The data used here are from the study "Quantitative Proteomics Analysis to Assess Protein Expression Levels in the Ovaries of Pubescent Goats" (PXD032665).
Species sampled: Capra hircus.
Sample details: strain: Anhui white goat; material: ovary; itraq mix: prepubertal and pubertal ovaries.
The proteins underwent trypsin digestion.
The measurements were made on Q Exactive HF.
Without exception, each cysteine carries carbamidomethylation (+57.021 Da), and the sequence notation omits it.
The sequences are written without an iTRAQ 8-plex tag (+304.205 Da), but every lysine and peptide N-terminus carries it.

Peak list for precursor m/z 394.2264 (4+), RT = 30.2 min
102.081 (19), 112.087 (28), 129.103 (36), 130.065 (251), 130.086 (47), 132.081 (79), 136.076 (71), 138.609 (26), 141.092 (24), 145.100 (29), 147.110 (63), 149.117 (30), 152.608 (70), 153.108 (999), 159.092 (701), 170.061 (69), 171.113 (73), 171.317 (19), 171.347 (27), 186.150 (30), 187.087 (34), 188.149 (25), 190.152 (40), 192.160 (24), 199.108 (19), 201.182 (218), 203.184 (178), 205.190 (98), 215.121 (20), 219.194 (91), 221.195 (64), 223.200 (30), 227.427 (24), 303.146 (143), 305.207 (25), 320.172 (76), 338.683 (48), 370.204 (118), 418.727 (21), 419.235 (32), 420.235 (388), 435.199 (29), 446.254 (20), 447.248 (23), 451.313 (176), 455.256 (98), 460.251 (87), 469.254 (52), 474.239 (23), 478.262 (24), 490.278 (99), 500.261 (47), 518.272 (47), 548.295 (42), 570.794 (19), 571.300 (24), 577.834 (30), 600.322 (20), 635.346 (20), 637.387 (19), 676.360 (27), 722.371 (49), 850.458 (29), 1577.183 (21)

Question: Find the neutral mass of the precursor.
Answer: Subtract 1.00728 from the m/z and multiply the result by 4: 1572.876 Da.

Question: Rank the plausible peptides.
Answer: DYRPTWK (0.98)

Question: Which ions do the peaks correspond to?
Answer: 112.087 (R-NH3 immonium), 136.076 (Y immonium), 159.092 (W immonium), 305.207 (tag ion), 370.204 (b3^2), 418.727 (b4^2), 420.235 (b1), 451.313 (y1), 460.251 (b5-H2O^2), 469.254 (b5^2), 577.834 (y6^2), 637.387 (y2), 722.371 (b3-NH3)